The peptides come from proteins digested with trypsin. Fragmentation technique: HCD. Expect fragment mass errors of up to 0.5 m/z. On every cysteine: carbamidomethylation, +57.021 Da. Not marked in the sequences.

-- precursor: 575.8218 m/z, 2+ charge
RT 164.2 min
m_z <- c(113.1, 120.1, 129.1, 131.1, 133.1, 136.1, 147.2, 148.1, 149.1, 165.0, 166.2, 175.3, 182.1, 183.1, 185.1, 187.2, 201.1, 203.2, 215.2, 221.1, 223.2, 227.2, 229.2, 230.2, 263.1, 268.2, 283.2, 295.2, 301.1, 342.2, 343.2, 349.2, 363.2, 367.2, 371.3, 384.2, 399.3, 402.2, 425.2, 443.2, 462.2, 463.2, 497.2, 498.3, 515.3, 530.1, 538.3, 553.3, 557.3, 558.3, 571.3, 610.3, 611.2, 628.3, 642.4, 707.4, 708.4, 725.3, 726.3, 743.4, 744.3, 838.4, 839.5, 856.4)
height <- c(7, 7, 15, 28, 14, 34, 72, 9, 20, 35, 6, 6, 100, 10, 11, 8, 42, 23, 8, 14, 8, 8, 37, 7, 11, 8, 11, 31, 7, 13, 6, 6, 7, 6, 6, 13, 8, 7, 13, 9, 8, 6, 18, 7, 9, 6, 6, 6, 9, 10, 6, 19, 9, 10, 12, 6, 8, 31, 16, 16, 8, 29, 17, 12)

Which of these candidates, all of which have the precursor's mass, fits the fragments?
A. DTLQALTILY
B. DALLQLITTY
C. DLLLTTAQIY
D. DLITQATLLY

Option D. Matched b and y ion counts: 5 for A, 6 for B, 5 for C and 10 for D.

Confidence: 0.99
Fragment annotation:
ion	m/z
y1 +Y	182.1
y2 +L	295.2
y6	708.4
b2 +DL	229.2
b3 +I	342.2
b4 +T	443.2
b5 +Q	571.3
b6 +A	642.4
b7 +T	743.4
b8 +L	856.4
b4-H2O	425.2
b5-H2O	553.3
b7-H2O	725.3
b8-H2O	838.4
a2	201.1
imm Y	136.1
b7-H2O 13C	726.3
b7 13C	744.3